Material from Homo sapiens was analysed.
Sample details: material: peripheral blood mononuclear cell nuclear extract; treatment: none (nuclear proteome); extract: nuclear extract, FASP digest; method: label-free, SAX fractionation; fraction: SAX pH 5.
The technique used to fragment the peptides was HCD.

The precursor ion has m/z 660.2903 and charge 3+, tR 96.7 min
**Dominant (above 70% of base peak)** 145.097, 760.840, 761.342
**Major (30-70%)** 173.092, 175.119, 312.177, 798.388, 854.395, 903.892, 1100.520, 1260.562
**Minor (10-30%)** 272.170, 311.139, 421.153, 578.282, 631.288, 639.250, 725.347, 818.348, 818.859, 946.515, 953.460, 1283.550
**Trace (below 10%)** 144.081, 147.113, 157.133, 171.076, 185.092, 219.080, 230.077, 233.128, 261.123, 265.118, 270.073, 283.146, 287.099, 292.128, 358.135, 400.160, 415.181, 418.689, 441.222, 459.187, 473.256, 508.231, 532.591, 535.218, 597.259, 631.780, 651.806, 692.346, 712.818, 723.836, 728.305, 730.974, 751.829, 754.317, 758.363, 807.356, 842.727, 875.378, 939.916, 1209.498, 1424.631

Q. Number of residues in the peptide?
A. It has 16 residues.

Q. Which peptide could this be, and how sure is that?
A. TAGNDPYC[Carbamidomethyl]FVEFHEHR, secure, 99%

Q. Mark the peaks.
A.
145.097,a2
173.092,b2
175.119,y1
230.077,int ND
233.128,int PY-CO
261.123,int PY
287.099,int GND
312.177,y2
358.135,int AGND
418.689,y6-H2O 2+
421.153,int PYC[Carbamidomethyl]
441.222,y3
459.187,b5
578.282,y4
725.347,y5
751.829,y11-H2O 2+
760.840,y11 2+
761.342,y11 2+ isotope
818.348,y12 2+
854.395,y6
875.378,y13 2+
903.892,y14 2+
953.460,y7
1100.520,y8
1260.562,y9

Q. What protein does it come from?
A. Cytotoxic granule associated RNA binding protein TIA1 (TIA1, P31483), residues 42 to 57.

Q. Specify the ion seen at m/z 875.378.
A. m/z 875.378, ion y13 2+, the last 13 residues (NDPYCFVEFHEHR), charge 2+.